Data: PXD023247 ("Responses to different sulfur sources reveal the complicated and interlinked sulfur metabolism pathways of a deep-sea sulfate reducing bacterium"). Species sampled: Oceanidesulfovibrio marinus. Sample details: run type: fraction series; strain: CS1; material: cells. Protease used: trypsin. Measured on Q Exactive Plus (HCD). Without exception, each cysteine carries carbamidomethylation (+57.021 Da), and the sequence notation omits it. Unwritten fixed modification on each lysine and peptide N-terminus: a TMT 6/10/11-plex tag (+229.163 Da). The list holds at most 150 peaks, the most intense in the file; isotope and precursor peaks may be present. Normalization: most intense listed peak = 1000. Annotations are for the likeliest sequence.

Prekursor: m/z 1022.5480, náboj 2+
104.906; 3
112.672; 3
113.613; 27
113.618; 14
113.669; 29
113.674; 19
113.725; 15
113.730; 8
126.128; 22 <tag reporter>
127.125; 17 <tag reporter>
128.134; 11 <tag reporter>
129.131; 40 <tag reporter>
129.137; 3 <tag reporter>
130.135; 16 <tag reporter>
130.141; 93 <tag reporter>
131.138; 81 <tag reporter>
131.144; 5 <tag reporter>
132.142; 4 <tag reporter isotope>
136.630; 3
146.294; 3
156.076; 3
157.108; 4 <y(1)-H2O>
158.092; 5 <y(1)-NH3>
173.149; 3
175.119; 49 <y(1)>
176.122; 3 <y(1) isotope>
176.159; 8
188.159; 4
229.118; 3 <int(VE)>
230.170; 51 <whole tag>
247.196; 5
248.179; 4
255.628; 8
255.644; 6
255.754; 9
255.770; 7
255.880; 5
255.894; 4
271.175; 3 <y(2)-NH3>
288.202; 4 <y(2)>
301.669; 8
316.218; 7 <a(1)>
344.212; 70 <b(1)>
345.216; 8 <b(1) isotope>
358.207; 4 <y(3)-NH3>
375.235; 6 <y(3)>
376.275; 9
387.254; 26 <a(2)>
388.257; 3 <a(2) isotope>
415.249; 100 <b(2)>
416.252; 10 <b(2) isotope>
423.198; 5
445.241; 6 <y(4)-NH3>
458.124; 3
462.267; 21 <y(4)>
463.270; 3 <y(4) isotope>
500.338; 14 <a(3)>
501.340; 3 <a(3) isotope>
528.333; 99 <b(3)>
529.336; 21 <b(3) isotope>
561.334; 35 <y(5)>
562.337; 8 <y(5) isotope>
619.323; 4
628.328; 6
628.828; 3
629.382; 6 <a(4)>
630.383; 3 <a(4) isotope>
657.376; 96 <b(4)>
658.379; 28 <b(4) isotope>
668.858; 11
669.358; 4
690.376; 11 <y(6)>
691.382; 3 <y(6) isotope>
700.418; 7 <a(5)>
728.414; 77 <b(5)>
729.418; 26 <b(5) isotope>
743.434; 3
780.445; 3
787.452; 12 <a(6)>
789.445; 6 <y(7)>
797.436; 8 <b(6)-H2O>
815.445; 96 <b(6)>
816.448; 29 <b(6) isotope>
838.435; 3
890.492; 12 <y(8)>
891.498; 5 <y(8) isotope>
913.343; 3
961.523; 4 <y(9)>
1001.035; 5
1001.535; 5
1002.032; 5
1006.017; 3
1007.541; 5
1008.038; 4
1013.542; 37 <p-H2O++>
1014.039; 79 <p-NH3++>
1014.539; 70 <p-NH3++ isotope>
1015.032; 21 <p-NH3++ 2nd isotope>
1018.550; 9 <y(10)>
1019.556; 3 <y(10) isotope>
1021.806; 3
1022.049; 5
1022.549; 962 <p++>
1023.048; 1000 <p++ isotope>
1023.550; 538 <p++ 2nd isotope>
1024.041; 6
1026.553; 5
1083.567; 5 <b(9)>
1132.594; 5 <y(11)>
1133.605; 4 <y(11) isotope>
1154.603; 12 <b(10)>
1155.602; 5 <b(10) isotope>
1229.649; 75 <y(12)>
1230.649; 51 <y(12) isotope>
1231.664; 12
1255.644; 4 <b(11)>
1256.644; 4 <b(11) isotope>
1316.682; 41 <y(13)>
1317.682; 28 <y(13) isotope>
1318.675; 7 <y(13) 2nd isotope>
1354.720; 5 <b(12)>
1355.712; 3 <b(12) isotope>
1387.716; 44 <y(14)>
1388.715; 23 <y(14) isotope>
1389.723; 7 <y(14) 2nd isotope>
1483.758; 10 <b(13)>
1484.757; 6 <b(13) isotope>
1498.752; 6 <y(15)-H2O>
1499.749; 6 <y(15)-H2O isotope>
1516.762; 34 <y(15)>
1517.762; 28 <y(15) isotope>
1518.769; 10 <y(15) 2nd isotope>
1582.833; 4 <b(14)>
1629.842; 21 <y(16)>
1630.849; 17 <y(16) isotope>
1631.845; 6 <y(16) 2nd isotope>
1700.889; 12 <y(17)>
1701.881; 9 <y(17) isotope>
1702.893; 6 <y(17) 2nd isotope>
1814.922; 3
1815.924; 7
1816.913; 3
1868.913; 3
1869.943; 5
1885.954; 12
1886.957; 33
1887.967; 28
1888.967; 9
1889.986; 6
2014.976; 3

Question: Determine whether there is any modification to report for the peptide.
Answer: No modifications to list.

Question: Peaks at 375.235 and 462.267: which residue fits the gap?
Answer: The residue matching the gap of 87.032 is serine (S), residue mass 87.032.

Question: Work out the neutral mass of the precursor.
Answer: (m/z − 1.00728) × 2 = 2043.081 Da.

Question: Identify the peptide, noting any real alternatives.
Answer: NAIEASPNGATVEVSSLR [near certain, 99%]

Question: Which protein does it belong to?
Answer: histidine kinase (DQK91_16685, A0A6P1ZCE0), residues 237 to 254; the same sequence is also encoded elsewhere (other genes: 1).

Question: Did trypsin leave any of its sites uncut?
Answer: No missed cleavages.

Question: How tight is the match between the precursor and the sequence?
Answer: The theoretical value, m/z 1022.5472, yields a relative error of +0.7 ppm.

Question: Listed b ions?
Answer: b1, b2, b3, b4, b5, b6, b9, b10, b11, b12, b13 and b14.